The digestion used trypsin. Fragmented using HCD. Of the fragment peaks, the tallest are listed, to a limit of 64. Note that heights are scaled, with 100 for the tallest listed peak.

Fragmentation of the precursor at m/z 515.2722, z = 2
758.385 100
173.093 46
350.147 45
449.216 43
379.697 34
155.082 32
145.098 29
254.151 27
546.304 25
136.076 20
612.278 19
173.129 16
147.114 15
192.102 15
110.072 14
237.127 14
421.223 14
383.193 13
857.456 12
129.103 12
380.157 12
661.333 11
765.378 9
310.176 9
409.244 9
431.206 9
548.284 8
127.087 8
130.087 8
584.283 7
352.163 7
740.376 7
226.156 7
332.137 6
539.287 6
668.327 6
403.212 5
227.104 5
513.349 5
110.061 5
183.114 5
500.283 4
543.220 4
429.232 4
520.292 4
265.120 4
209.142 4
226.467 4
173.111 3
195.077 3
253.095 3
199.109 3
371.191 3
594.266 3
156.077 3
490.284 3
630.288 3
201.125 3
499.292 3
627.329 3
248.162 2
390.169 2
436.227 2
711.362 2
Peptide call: ATVPDHVYK [99%]
Chemical formula: C47H72N12O14
Monoisotopic mass: 1028.5291 Da
Precursor mass error: +0.7 ppm
Share of listed intensity explained: 72%
Precursor neutral mass: 1028.530 Da
Residues the ladder does not order: A1-T2
Peaks accounted for: y6 = 758.39; b2 = 173.09; internal-PDH = 350.15; internal-VPDH = 449.22; y6^2+ = 379.70; b2-H2O = 155.08; a2 = 145.10; b3-H2O = 254.15; y4 = 546.30; immonium Y = 136.08; internal-PDHVY = 612.28; internal-TV-CO = 173.13; y1 = 147.11; immonium H = 110.07; y7 = 857.46; y1-H2O = 129.10; y5 = 661.33; y2 = 310.18; y3 = 409.24; y1-NH3 = 130.09; internal-DHV = 352.16; y6-H2O = 740.38; internal-TV-H2O = 183.11; y7^2+ = 429.23; internal-DH = 253.10; internal-TV = 201.13